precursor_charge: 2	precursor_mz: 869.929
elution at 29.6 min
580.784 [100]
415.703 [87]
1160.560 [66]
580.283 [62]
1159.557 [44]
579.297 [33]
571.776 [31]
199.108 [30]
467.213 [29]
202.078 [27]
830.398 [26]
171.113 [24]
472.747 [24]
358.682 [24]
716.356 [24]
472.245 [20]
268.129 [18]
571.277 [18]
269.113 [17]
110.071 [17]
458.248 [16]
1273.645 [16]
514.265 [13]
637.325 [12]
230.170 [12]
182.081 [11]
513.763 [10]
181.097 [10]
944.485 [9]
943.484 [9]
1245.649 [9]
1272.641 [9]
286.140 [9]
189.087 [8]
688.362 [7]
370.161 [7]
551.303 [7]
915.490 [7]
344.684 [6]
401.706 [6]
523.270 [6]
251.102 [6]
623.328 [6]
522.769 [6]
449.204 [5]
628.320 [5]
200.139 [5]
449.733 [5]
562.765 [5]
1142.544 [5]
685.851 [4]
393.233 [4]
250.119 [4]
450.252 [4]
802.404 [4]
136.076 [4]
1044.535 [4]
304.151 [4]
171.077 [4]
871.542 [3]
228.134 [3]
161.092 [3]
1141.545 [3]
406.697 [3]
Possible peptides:
1) [TMT6plex]-YGEHNITDLPTSY [99%]
Mods: a TMT 6/10/11-plex tag on the N-terminus | Theoretical neutral mass: 1737.8413 Da | Explained intensity: 71% | Cleavages seen: 12 of 12 | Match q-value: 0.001 | Precursor neutral mass: 1737.843 Da | Cleavage: one end was not made by the enzyme | Residues whose order the peaks leave open: none
Peak labels: 110.071 = H immonium; 136.076 = Y immonium; 161.092 = internal-TS-CO; 171.077 = internal-TS-H2O; 171.113 = internal-PT-CO; 181.097 = internal-PT-H2O; 182.081 = y1; 189.087 = internal-TS; 199.108 = internal-PT; 200.139 = internal-NI-CO; 228.134 = internal-NI; 230.170 = tag ion; 251.102 = y2-H2O; 268.129 = internal-PTS-H2O; 269.113 = y2; 286.140 = internal-PTS; 370.161 = y3; 393.233 = b1; 449.204 = y4-H2O; 450.252 = b2; 467.213 = y4; 472.245 = b6++; 472.747 = b6++ isotope; 513.763 = b7-H2O++; 522.769 = b7++; 523.270 = b7++ isotope; 551.303 = a3; 571.277 = b8-H2O++; 579.297 = b3; 580.283 = b8++; 580.784 = y10++; 688.362 = a4; 716.356 = b4; 802.404 = a5; 830.398 = b5; 915.490 = a6; 943.484 = b6; 944.485 = b6 isotope; 1044.535 = b7; 1141.545 = b8-H2O; 1159.557 = b8; 1160.560 = y10; 1272.641 = b9

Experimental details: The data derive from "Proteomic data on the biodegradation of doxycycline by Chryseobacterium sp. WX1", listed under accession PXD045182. The sample under study is from Chryseobacterium sp. P567. Sample details: strain: WX1; material: cells; time: 24 h; medium: doxycycline degradation medium. Proteolysis: trypsin. The mass spectrometer used was Orbitrap Exploris 480, with HCD as the fragmentation method.